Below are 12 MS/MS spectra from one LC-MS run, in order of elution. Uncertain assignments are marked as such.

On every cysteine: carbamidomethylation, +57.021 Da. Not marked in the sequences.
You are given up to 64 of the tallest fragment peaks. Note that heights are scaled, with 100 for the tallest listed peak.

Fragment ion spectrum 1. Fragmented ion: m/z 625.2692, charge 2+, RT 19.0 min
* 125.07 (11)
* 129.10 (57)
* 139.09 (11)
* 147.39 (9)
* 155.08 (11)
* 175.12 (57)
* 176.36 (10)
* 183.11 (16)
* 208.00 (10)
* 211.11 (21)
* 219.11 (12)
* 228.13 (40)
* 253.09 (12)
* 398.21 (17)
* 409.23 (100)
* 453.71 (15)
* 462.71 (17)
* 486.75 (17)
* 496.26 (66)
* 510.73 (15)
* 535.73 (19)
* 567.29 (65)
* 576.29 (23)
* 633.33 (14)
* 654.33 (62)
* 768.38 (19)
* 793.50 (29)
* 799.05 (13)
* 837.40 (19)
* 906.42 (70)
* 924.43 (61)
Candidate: LNSS[Phospho]NSASPHR
Confidence: 0.90
Alternative assignments: LNS[Phospho]SNSASPHR, 0.05
Positional isomers that this scan does not fully resolve.
Annotation, assuming the first: 175.12 y1, 211.11 b2-NH3, 228.13 b2, 409.23 y3, 462.71 y9-H3PO4++, 496.26 y4, 654.33 y6, 768.38 y7, 837.40 y8-H3PO4, 924.43 y9-H3PO4

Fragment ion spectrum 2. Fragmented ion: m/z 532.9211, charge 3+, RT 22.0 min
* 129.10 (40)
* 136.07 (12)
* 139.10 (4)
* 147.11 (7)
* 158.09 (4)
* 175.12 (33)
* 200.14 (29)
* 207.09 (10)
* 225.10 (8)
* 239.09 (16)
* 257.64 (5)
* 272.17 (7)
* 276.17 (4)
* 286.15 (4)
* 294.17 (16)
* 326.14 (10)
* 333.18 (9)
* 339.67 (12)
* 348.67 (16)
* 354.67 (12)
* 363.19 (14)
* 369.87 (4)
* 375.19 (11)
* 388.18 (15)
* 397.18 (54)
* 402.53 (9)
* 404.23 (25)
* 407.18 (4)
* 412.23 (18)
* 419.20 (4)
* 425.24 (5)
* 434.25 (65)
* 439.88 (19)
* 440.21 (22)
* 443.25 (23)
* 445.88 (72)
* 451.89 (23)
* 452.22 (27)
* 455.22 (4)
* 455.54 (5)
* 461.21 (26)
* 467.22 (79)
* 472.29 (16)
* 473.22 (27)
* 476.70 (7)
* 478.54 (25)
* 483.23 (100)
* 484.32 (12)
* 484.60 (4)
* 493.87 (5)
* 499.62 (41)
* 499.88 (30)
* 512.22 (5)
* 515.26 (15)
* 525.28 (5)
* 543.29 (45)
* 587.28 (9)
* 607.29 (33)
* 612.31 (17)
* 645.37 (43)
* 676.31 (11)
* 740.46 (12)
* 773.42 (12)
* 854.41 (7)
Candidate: KASQQS[Phospho]NQIQTQR
Confidence: 0.80
Alternative assignments: KAS[Phospho]QQSNQIQTQR, 0.20
Positional isomers that this scan does not fully resolve.
Annotation, assuming the first: 158.09 y1-NH3, 175.12 y1, 200.14 b2, 257.64 y4-H2O++, 286.15 y2-NH3, 404.23 y3, 476.70 b8++, 515.26 y4-NH3, 525.28 b5-H2O, 543.29 b5, 612.31 b6-H3PO4, 645.37 y5, 773.42 y6, 854.41 b8-H3PO4

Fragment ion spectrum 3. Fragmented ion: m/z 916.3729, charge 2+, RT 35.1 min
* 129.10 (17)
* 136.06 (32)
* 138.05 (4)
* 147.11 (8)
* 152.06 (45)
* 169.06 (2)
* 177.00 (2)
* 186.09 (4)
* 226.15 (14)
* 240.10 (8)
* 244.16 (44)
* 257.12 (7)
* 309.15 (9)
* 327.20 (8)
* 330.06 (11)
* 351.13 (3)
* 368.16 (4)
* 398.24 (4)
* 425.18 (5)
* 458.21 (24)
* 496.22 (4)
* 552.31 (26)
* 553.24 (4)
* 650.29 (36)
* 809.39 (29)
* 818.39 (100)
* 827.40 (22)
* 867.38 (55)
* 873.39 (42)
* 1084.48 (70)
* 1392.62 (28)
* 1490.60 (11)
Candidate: RWDQTADQT[Phospho]PGAT[Phospho]PK
Confidence: 0.99
Annotation: 129.10 y1-H2O, 147.11 y1, 226.15 y2-H2O, 244.16 y2, 327.20 y3-H3PO4, 398.24 y4-H3PO4, 425.18 y3, 458.21 b3, 496.22 y4, 552.31 y6-H3PO4, 553.24 y5, 650.29 y6, 867.38 prec-H3PO4++, 873.39 b7, 1084.48 b9-H3PO4, 1490.60 b13-H3PO4

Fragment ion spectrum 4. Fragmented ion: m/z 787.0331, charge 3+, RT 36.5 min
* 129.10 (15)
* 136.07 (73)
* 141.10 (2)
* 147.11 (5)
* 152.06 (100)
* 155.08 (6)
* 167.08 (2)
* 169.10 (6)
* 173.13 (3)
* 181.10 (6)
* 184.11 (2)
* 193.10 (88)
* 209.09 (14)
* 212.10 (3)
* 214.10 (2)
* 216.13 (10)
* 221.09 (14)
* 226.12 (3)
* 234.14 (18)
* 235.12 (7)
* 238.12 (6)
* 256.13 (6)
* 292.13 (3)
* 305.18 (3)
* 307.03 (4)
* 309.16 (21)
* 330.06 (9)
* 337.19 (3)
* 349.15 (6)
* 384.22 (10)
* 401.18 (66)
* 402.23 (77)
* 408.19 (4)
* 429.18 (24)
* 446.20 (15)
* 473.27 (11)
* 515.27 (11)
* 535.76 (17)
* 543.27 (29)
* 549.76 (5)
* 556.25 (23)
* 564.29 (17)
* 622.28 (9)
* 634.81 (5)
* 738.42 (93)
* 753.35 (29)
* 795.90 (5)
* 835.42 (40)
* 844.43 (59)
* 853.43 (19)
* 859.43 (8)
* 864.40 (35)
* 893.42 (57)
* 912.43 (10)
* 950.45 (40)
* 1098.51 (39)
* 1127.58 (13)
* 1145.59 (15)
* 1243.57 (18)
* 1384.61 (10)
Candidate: QPGYQPPNPHPGPSS[Phospho]PPAAPASK
Confidence: 0.75
Alternative assignments: QPGYQPPNPHPGPS[Phospho]SPPAAPASK, 0.25
Positional isomers that this scan does not fully resolve.
Annotation, assuming the first: 129.10 y1-H2O, 141.10 int PA-CO, 147.11 y1, 155.08 int PG, 169.10 int PA, 184.11 int PN-CO, 193.10 int GY-CO, 209.09 b2-NH3, 212.10 int PN, 216.13 y2-H2O, 221.09 int GY, 226.12 b2, 234.14 y2, 235.12 int PH, 238.12 int PAS-H2O, 256.13 int PAS, 292.13 int YQ, 305.18 y3, 309.16 int PPN, 337.19 int PPAA, 349.15 int GYQ, 384.22 y4-H2O, 402.23 y4, 429.18 b4-NH3, 446.20 b4, 473.27 y5, 543.27 int PPNPH, 549.76 b10-H2O++, 556.25 b5-H2O, 622.28 y13++, 738.42 y8, 795.90 y17-H3PO4++, 844.43 y18-H3PO4++, 864.40 b8-H2O, 893.42 y18++, 1098.51 b10-H2O, 1145.59 y13-H3PO4, 1243.57 y13

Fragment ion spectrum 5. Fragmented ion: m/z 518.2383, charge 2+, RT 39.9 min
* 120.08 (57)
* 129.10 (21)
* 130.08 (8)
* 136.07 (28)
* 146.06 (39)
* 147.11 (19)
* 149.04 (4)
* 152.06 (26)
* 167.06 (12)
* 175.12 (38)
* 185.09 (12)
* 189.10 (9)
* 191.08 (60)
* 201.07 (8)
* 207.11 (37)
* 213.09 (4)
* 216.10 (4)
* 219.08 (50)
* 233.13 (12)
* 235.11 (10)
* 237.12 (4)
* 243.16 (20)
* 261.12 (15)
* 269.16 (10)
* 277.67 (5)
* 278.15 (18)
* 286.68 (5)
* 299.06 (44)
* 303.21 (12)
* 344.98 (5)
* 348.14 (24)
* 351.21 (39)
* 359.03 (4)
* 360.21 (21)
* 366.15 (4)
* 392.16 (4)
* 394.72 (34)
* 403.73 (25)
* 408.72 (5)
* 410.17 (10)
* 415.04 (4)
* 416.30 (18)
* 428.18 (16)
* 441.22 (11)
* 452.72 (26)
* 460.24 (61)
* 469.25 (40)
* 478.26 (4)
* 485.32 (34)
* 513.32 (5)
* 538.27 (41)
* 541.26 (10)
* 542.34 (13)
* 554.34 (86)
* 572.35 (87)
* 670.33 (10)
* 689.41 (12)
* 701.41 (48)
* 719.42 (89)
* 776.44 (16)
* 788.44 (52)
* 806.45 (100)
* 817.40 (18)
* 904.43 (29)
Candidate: MSFSS[Phospho]LKR
Confidence: 0.98
Annotation: 120.08 immonium F, 175.12 y1, 191.08 a2, 201.07 b2-H2O, 207.11 int SF-CO, 219.08 b2, 235.11 int SF, 243.16 y4-H3PO4++, 286.68 y5-H3PO4++, 303.21 y2, 348.14 b3-H2O, 360.21 y6-H3PO4++, 366.15 b3, 403.73 y7-H3PO4++, 416.30 y3, 452.72 y7++, 469.25 prec-H3PO4++, 485.32 y4-H3PO4, 572.35 y5-H3PO4, 670.33 y5, 719.42 y6-H3PO4, 806.45 y7-H3PO4, 817.40 y6, 904.43 y7

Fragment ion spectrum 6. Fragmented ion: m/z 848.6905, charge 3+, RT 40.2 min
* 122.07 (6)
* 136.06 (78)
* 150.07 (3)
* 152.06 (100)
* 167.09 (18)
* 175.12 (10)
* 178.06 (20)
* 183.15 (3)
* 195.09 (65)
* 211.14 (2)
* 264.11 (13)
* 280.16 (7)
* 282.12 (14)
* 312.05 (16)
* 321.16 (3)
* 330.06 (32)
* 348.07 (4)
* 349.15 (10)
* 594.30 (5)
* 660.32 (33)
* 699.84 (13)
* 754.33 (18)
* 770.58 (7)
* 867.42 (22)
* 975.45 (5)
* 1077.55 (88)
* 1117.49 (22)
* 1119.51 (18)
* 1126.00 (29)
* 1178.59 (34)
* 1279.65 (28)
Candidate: GHSTGYES[Phospho]DNHTTPILCGAQYR
Confidence: 0.35
Alternative assignments: GHSTGY[Phospho]ESDNHTTPILCGAQYR, 0.35; GHST[Phospho]GYESDNHTTPILCGAQYR, 0.10
Positional isomers that this scan does not fully resolve.
Annotation, assuming the first: 167.09 a2, 175.12 y1, 183.15 int PI-CO, 195.09 b2, 211.14 int PI, 264.11 b3-H2O, 282.12 b3, 321.16 y2-NH3, 594.30 y5, 699.84 y12-H2O++, 754.33 y6, 867.42 y7, 1077.55 y9, 1178.59 y10, 1279.65 y11

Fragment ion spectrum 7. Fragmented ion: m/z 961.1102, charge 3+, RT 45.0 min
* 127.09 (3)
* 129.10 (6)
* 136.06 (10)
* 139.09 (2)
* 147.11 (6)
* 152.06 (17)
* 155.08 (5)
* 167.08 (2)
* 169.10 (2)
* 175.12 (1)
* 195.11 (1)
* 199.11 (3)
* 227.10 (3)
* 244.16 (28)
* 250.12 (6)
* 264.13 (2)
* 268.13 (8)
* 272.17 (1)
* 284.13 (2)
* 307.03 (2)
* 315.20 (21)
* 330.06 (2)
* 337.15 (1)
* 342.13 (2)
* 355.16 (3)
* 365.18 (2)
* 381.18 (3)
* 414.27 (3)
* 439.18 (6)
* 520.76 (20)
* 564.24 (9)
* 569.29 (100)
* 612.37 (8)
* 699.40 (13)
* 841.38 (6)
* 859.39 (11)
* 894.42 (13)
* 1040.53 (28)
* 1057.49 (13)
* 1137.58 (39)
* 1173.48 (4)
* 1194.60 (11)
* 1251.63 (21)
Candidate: AGPEGTS[Phospho]PPTPTPSTATGGPPEDSPTVAPK
Confidence: 0.55
Alternative assignments: AGPEGTSPPT[Phospho]PTPSTATGGPPEDSPTVAPK, 0.15; AGPEGTSPPTPT[Phospho]PSTATGGPPEDSPTVAPK, 0.10; AGPEGT[Phospho]SPPTPTPSTATGGPPEDSPTVAPK, 0.05
Positional isomers that this scan does not fully resolve.
Annotation, assuming the first: 127.09 int GP-CO, 129.10 y1-H2O, 147.11 y1, 155.08 int GP, 169.10 int AP, 195.11 int PP, 199.11 int PT, 227.10 int PE, 244.16 y2, 284.13 int GPE, 315.20 y3, 337.15 b4-H2O, 342.13 int PED, 355.16 b4, 381.18 int GPPE, 414.27 y4, 439.18 int PPED, 520.76 y10++, 569.29 y11++, 612.37 y6, 699.40 y7, 1040.53 y10, 1137.58 y11, 1173.48 b12, 1194.60 y12, 1251.63 y13

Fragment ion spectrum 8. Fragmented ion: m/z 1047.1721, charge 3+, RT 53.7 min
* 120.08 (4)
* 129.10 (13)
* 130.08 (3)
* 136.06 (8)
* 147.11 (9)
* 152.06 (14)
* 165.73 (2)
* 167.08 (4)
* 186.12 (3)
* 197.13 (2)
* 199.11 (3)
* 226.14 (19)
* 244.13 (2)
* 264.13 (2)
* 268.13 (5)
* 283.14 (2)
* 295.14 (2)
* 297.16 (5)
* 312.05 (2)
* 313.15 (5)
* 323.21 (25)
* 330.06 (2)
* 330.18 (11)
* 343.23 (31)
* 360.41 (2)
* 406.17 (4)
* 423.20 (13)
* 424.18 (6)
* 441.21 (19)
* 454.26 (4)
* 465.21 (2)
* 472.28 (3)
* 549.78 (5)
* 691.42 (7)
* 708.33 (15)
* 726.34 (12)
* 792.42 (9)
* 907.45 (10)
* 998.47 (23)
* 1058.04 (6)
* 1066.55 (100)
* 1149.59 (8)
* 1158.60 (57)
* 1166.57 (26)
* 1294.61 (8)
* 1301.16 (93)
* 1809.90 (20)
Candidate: GSVS[Phospho]QPSTPSPPKPTGIFQTSANSSFEPVK
Confidence: 0.75
Alternative assignments: GS[Phospho]VSQPSTPSPPKPTGIFQTSANSSFEPVK, 0.10
Positional isomers that this scan does not fully resolve.
Annotation, assuming the first: 120.08 immonium F, 129.10 y1-H2O, 147.11 y1, 197.13 int PV, 199.11 int TP, 244.13 b3, 313.15 b4-H3PO4, 323.21 int PPK, 343.23 y3, 441.21 b5-H3PO4, 454.26 y4-H2O, 472.28 y4, 726.34 b8-H3PO4, 907.45 y8, 1058.04 y20-NH3++, 1066.55 y20++, 1149.59 y22-H2O++, 1158.60 y22++, 1166.57 y11, 1294.61 y12, 1301.16 y25++, 1809.90 y17

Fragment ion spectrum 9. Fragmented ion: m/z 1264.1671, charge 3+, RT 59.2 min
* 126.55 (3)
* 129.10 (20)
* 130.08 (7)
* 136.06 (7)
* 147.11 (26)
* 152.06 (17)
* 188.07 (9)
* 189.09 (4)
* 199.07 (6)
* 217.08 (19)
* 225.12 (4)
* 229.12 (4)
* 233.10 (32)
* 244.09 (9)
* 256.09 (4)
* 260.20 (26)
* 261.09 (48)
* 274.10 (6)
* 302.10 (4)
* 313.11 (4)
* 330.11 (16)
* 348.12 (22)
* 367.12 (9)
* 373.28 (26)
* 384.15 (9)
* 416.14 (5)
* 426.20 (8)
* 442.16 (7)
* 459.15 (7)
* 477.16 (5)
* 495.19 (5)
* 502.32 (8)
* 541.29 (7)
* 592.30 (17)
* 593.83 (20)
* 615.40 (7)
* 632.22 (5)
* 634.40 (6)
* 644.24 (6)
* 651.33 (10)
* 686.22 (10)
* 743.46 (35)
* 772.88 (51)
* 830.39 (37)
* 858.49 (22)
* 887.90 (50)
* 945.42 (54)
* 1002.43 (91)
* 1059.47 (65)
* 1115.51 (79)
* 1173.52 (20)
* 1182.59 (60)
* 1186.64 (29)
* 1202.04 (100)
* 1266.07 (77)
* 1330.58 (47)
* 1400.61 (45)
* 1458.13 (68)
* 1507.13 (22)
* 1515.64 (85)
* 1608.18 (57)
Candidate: MESEGGADDS[Phospho]AEEGDLLDDDDNEDRGDDQLELIK
Confidence: 0.98
Annotation: 129.10 y1-H2O, 130.08 y1-NH3, 147.11 y1, 199.07 int ES-H2O, 217.08 int ES, 229.12 int DL, 233.10 a2, 244.09 int NE, 256.09 int SEG-H2O, 260.20 y2, 261.09 b2, 274.10 int SEG, 302.10 int ADD, 330.11 b3-H2O, 348.12 b3, 373.28 y3, 416.14 int GDDQ, 459.15 b4-H2O, 477.16 b4, 502.32 y4, 593.83 y10++, 615.40 y5, 644.24 b7-H2O, 651.33 y11++, 743.46 y6, 772.88 y13++, 830.39 y14++, 858.49 y7, 887.90 y15++, 945.42 y16++, 1059.47 y18++, 1173.52 y20++, 1186.64 y10, 1202.04 y21++

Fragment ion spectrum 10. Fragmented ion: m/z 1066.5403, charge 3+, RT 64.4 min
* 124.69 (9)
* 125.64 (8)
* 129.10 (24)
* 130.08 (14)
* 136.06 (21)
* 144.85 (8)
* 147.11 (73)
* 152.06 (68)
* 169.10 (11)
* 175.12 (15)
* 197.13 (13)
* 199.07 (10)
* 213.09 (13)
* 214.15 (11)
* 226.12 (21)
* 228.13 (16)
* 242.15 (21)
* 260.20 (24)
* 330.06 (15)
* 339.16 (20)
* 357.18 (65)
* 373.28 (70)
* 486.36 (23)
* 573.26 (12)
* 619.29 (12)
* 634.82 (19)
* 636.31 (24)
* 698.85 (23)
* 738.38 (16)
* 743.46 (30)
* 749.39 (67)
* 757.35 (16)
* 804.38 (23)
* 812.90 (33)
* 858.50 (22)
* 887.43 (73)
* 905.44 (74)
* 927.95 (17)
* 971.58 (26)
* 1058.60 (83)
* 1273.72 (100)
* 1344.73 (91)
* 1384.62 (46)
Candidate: LQEQHLSS[Phospho]PQGVQLDIASQSLDQEILLK
Confidence: 0.85
Alternative assignments: LQEQHLS[Phospho]SPQGVQLDIASQSLDQEILLK, 0.15
Positional isomers that this scan does not fully resolve.
Annotation, assuming the first: 129.10 y1-H2O, 130.08 y1-NH3, 147.11 y1, 214.15 a2, 226.12 int PQ, 228.13 int VQ, 242.15 b2, 260.20 y2, 357.18 int QLD, 373.28 y3, 486.36 y4, 619.29 b5-NH3, 636.31 b5, 743.46 y6, 749.39 b6, 804.38 b14-H2O++, 858.50 y7, 905.44 b8-H3PO4, 971.58 y8, 1058.60 y9, 1344.73 y12, 1384.62 b12

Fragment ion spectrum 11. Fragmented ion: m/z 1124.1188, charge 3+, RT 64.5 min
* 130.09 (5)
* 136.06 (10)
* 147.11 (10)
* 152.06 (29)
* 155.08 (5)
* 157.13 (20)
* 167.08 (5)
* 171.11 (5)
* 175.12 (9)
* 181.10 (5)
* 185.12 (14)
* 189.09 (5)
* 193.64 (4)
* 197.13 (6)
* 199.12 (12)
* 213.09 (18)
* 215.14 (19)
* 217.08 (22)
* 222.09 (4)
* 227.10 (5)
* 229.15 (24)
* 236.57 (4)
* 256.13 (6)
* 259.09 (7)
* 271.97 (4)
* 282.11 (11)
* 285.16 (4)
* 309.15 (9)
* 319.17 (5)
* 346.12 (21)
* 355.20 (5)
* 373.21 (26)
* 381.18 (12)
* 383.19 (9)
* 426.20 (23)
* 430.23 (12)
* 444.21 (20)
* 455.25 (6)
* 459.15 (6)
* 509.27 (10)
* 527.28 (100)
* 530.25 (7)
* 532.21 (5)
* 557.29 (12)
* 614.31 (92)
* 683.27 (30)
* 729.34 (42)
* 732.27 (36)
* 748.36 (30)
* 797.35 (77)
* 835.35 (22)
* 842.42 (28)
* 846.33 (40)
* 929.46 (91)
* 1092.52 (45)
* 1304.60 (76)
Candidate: ALSEEMADTLEEGSAS[Phospho]PTS[Phospho]PDYSLDSPGPEK
Confidence: 0.45
Alternative assignments: ALSEEMADT[Phospho]LEEGSASPTS[Phospho]PDYSLDSPGPEK, 0.15; ALSEEMADTLEEGS[Phospho]ASPTS[Phospho]PDYSLDSPGPEK, 0.15; ALSEEMADTLEEGSAS[Phospho]PT[Phospho]SPDYSLDSPGPEK, 0.05
Positional isomers that this scan does not fully resolve.
Annotation, assuming the first: 130.09 y1-NH3, 147.11 y1, 155.08 int PG, 157.13 a2, 189.09 int SE-CO, 197.13 int TL-H2O, 213.09 int PD, 215.14 int TL, 217.08 int SE, 259.09 int EE, 346.12 int SEE, 355.20 y3-H2O, 373.21 y3, 381.18 int PGPE, 383.19 b4-H2O, 430.23 y4, 509.27 y5-H2O, 527.28 y5, 530.25 b5, 614.31 y6, 729.34 y7, 835.35 y15++, 842.42 y8, 929.46 y9, 1092.52 y10, 1304.60 y12

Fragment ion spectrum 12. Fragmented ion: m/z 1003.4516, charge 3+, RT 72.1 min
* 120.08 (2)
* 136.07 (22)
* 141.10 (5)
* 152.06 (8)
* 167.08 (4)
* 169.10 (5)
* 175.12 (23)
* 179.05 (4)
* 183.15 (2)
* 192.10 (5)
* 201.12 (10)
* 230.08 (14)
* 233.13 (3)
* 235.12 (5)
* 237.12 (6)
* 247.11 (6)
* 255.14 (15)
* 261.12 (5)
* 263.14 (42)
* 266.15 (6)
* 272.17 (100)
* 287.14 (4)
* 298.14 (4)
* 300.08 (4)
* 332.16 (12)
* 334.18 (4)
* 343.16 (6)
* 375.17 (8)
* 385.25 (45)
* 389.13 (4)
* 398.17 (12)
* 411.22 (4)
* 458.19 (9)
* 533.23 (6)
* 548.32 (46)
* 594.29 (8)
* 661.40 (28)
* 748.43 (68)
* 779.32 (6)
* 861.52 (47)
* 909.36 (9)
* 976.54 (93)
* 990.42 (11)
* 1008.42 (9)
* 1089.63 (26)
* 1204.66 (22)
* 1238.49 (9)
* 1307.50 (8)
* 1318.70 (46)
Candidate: YTQGTGGDEVDDSVS[Phospho]VNDIDLSLYIPR
Confidence: 0.70
Alternative assignments: YTQGTGGDEVDDS[Phospho]VSVNDIDLSLYIPR, 0.25
Positional isomers that this scan does not fully resolve.
Annotation, assuming the first: 136.07 immonium Y, 175.12 y1, 201.12 int LS, 230.08 int ND, 237.12 a2, 247.11 b2-H2O, 255.14 y2-NH3, 266.15 y4-NH3++, 272.17 y2, 287.14 int TQG, 343.16 int NDI, 375.17 b3-H2O, 385.25 y3, 458.19 int NDID, 533.23 b5-H2O, 548.32 y4, 661.40 y5, 748.43 y6, 861.52 y7, 909.36 b9, 976.54 y8, 990.42 b10-H2O, 1008.42 b10, 1089.63 y9, 1204.66 y10, 1238.49 b12, 1307.50 b13-H2O, 1318.70 y11

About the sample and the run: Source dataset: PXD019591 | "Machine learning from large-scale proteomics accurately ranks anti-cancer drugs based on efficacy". The biological source of the sample is Homo sapiens. Sample conditions: material: cancer cell line. Digestion enzyme: trypsin. Instrument = Q Exactive Plus.